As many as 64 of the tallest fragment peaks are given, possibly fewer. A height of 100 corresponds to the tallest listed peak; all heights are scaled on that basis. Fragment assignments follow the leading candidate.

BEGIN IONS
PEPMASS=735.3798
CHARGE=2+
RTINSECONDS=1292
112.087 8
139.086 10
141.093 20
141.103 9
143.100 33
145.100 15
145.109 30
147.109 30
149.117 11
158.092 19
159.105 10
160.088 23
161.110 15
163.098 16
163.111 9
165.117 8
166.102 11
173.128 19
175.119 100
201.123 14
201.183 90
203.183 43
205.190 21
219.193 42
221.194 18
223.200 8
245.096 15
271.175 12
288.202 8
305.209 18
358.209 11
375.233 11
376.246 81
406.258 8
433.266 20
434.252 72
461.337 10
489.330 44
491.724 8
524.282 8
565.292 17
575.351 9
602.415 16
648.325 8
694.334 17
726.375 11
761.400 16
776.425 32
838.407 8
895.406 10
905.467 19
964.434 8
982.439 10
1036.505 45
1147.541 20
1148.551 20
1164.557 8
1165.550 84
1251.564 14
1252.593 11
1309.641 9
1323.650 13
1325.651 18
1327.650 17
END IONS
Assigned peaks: 112.087: immonium R-NH3; 158.092: y1-NH3; 175.119: y1; 271.175: y2-NH3; 288.202: y2; 305.209: whole tag; 358.209: y3-NH3; 375.233: y3; 406.258: a1; 434.252: b1; 565.292: b2; 575.351: y5; 694.334: b3; 726.375: parent-H2O++; 776.425: y7; 895.406: b5; 905.467: y8; 964.434: b6-H2O; 982.439: b6; 1036.505: y9; 1164.557: b8-H2O
Candidate sequences:
* [+304.2054]-EMESNSLSIR [99%]
PTMs: an iTRAQ 8-plex tag on the N-terminus | Molecular formula: C53[13C]7H104N17[15N]O22S | Precursor error: -3.3 ppm | Share of listed intensity explained: 32% | Bond coverage: 8 of 9 | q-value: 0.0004 | From protein: Threonine--tRNA ligase (thrS, B0JLE1) | Protein positions: 561-570 | Organism: Microcystis aeruginosa | Observed mass: 1468.745 Da

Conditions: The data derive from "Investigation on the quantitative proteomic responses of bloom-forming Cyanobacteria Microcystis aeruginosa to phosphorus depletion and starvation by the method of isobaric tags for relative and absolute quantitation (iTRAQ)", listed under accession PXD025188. Species: Microcystis aeruginosa. Experimental condition: strain: FACHB-905; material: cells; medium: BG-11 with varied phosphorus; time: 7 days; mixed conditions: phosphorus 5.4 mg/L (2 replicates), 0.054 mg/L (3 replicates), 0 mg/L (3 replicates); fraction: SCX fraction 5. Protein cleavage by trypsin. The measurements used Q Exactive HF as the mass spectrometer and HCD for fragmentation.